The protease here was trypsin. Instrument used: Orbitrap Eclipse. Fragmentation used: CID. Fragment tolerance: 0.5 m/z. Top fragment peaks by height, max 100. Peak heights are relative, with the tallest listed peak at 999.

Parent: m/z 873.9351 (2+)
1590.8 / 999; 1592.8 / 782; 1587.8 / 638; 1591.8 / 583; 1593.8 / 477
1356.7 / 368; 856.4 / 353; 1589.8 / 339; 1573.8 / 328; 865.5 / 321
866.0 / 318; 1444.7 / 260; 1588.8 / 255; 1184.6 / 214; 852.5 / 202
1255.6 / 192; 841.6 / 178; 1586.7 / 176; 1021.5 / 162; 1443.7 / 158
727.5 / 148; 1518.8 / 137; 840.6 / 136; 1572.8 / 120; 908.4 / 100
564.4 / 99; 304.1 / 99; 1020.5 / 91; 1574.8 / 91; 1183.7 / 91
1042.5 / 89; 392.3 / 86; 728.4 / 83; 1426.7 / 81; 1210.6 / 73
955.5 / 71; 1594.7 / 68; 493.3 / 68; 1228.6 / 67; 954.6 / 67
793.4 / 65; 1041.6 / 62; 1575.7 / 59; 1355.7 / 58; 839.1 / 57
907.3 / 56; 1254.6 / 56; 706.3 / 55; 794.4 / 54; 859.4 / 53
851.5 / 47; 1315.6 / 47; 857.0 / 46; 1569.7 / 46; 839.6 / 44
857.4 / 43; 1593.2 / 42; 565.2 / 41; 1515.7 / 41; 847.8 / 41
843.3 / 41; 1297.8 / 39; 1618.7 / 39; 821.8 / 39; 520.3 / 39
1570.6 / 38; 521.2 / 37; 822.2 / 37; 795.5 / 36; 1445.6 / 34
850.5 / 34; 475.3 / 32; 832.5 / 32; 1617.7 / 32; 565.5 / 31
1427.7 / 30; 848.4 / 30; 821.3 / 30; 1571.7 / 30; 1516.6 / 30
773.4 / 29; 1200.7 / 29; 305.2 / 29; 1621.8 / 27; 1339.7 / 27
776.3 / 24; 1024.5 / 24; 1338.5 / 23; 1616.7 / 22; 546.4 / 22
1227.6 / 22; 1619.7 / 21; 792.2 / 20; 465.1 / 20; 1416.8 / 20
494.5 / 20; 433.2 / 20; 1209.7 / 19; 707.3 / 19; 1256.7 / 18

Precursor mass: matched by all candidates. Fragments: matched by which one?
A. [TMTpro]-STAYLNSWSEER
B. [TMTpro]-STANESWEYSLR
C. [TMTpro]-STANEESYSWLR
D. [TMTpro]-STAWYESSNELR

It's A: [TMTpro]-STAYLNSWSEER. The b and y ion matches total 20 for A, 8 for B, 7 for C and 8 for D.

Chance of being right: 99%
Interpreted peaks: {"y2": 304.1, "b1": 392.3, "y3": 433.2, "b2-H2O": 475.3, "b2": 493.3, "b2 isotope": 494.5, "y4": 520.3, "b3-H2O": 546.4, "b3": 564.4, "y5": 706.3, "y5 isotope": 707.3, "b4": 727.5, "b4 isotope": 728.4, "y6-NH3": 776.3, "y6": 793.4, "b5": 840.6, "y7": 907.3, "b6": 954.6, "y8": 1020.5, "b7-NH3": 1024.5, "b7": 1041.6, "y9": 1183.7, "b8-H2O": 1209.7, "b8-NH3": 1210.6, "b8": 1227.6, "y10": 1254.6, "b9-NH3": 1297.8, "y11": 1355.7, "b10-NH3": 1426.7, "b10-NH3 isotope": 1427.7, "b10": 1443.7, "b11": 1572.8}